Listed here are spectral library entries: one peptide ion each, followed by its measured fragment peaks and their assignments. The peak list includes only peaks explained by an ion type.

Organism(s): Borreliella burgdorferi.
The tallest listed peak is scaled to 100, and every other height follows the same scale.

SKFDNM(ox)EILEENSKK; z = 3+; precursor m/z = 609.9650
102.06 <13.7> E immonium
120.08 <12.8> F immonium
129.10 <100.0> y1-H2O
130.09 <6.9> y1-NH3
147.11 <19.6> y1
198.12 <7.6> b2-H2O
215.14 <12.5> int. EI-CO
216.13 <30.1> b2
235.11 <6.2> int. FD-CO
243.13 <13.5> int. EI
263.10 <6.2> int. FD
275.21 <8.9> y2
277.09 <5.6> int. M(ox)E
362.24 <11.2> y3
370.16 <5.3> b6^2+
377.15 <5.5> int. FDN
424.23 <7.7> y7^2+
476.28 <17.0> y4
478.23 <5.4> b4
524.18 <5.9> int. FDNM(ox)
575.25 <4.7> b5-NH3
587.32 <7.2> y5-H2O
592.27 <9.7> b5
605.33 <28.0> y5
675.31 <11.7> b6-CH4SO
716.36 <16.1> y6-H2O
717.35 <5.9> y6-H2O isotope
734.37 <50.1> y6
739.31 <16.1> b6
804.35 <8.8> b7-CH4SO
829.44 <5.8> y7-H2O
830.43 <7.0> y7-NH3
847.45 <80.9> y7
851.33 <7.3> b7-NH3
868.35 <36.8> b7
917.44 <5.1> b8-CH4SO
960.54 <16.2> y8
981.44 <11.9> b8
1089.58 <9.8> y9
Probability: 99%

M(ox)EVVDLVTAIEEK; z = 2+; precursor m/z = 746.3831
129.10 <20.0> y1-H2O
130.09 <6.6> y1-NH3
147.11 <15.6> y1
201.12 <10.6> int. VT
213.09 <11.8> b2-CH4SO
229.12 <10.6> int. EV
249.09 <38.2> a2
258.15 <12.4> y2-H2O
259.08 <18.8> b2-H2O
276.16 <14.8> y2
277.09 <80.0> b2
312.16 <33.9> b3-CH4SO
314.17 <8.4> int. VVD
328.19 <11.4> int. EVV
348.16 <8.1> a3
358.14 <6.2> b3-H2O
376.15 <100.0> b3
387.19 <19.5> y3-H2O
405.20 <18.4> y3
411.22 <8.9> b4-CH4SO
415.22 <7.2> int. TAIE
427.26 <5.7> int. VVDL
475.22 <6.2> b4
500.27 <10.9> y4-H2O
518.28 <25.8> y4
589.32 <16.8> y5
590.25 <6.2> b5
599.34 <10.2> y11-H2O^2+
690.37 <41.3> y6
703.34 <13.4> b6
789.44 <28.3> y7
902.52 <22.5> y8
1017.55 <48.5> y9
1116.62 <62.2> y10
1215.69 <19.6> y11
Probability: 99%

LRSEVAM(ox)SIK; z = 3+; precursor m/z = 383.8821
84.04 <2.0> E-H2O immonium
84.08 <7.4> K-NH3 immonium
86.10 <13.7> L/I immonium
102.06 <2.8> E immonium
129.10 <16.1> y1-H2O
130.09 <8.9> y1-NH3
147.11 <17.5> y1
189.09 <2.8> int. SE-CO
217.08 <3.3> int. SE
219.08 <5.3> int. AM(ox)
235.08 <3.8> int. M(ox)S
243.64 <3.6> b4^2+
253.17 <16.2> b2-NH3
260.20 <8.3> y2
270.19 <8.6> b2
288.10 <5.4> int. AM(ox)S-H2O
306.11 <5.6> int. AM(ox)S
329.23 <2.8> a3
347.23 <17.5> y3
348.16 <4.2> int. M(ox)SI
357.23 <8.1> b3
373.19 <4.4> int. RSE
430.27 <15.2> y4-CH4SO
458.27 <36.3> a4
468.26 <3.1> b4-H2O
486.27 <100.0> b4
494.27 <17.6> y4
501.30 <30.2> y5-CH4SO
557.34 <9.3> a5
565.30 <27.8> y5
567.32 <3.1> b5-H2O
585.34 <23.5> b5
600.37 <3.1> y6-CH4SO
628.38 <3.8> a6
656.37 <9.2> b6
664.37 <3.1> y6
Probability: 99%